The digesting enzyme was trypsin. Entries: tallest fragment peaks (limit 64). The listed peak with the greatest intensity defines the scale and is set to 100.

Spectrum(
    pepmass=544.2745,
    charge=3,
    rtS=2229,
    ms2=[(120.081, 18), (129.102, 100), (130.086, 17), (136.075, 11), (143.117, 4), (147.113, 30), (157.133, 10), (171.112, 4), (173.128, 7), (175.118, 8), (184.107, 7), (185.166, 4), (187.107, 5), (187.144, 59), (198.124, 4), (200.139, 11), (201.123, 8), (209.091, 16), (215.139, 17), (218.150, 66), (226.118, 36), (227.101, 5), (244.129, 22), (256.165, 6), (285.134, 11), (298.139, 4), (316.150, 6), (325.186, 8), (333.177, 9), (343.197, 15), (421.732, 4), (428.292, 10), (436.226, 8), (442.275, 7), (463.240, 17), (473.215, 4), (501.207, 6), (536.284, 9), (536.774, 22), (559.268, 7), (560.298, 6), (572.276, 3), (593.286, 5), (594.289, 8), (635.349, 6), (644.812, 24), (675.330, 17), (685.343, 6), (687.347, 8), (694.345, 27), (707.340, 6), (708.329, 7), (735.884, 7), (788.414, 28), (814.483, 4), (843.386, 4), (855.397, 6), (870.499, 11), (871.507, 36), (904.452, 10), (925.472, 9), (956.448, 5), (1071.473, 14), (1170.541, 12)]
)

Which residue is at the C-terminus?
The residue is lysine (K).

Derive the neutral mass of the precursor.
M = (m/z − 1.00728) × 3 = 1629.802 Da.

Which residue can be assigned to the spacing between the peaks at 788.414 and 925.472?
Between the peaks lies a gap of 137.058, matching histidine (H), for which the residue mass is 137.059.

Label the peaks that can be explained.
{"y1 +K": 147.11, "y2 +A": 218.15, "y3 +D": 333.18, "y5 +NL": 560.30, "y6 +D": 675.33, "y7 +L": 788.41, "y8 +H": 925.47, "y8++": 463.24, "y9++ +F": 536.77, "y10++ +D": 594.29, "y11++ +T": 644.81, "y12++ +V": 694.35, "b2 +DK": 244.13, "b3 +V": 343.20, "b5 +TD": 559.27, "b12++": 707.34, "y1-H2O": 129.10, "y1-NH3": 130.09, "y2-H2O": 200.14, "y2-NH3": 201.12, "y3-NH3": 316.15, "y10-NH3": 1170.54, "y12-H2O++": 685.34, "b2-H2O": 226.12, "b2-NH3": 227.10, "b3-H2O": 325.19, "FH internal": 285.13, "TDFH internal": 501.21, "immonium F": 120.08}

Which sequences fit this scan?
DKVTDFHLDNLDAK
Confidence in the match: confident
Runners-up: -